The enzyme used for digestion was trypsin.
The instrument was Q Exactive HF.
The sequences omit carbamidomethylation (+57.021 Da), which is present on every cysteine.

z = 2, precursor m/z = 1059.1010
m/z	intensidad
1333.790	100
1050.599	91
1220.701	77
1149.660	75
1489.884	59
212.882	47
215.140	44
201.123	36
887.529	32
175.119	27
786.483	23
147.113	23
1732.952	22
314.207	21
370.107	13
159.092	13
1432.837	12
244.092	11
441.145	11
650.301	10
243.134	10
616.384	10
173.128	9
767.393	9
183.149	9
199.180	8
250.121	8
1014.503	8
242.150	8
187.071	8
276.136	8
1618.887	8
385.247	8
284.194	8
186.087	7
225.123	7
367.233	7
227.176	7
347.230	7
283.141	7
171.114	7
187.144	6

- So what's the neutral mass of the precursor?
  The m/z less the proton mass (1.00728), all multiplied by 2, is 2116.187 Da.

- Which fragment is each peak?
  1333.790 -> y13 | 1050.599 -> y10 | 1220.701 -> y12 | 1149.660 -> y11 | 1489.884 -> y15 | 201.123 -> b2 | 887.529 -> y9 | 175.119 -> y1 | 786.483 -> y8 | 1732.952 -> y17 | 314.207 -> b3 | 1432.837 -> y14 | 244.092 -> int NE | 616.384 -> y6 | 173.128 -> a2 | 767.393 -> b8-NH3 | 199.180 -> int II-CO | 242.150 -> int AGL | 187.071 -> int EG | 1618.887 -> y16 | 385.247 -> b4 | 284.194 -> int VLA | 186.087 -> int AN | 367.233 -> b4-H2O | 227.176 -> int II | 171.114 -> int AV

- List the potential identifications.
  SIIANEGVLAVYTGLSAGLLR
Assignment confidence: confident, 99%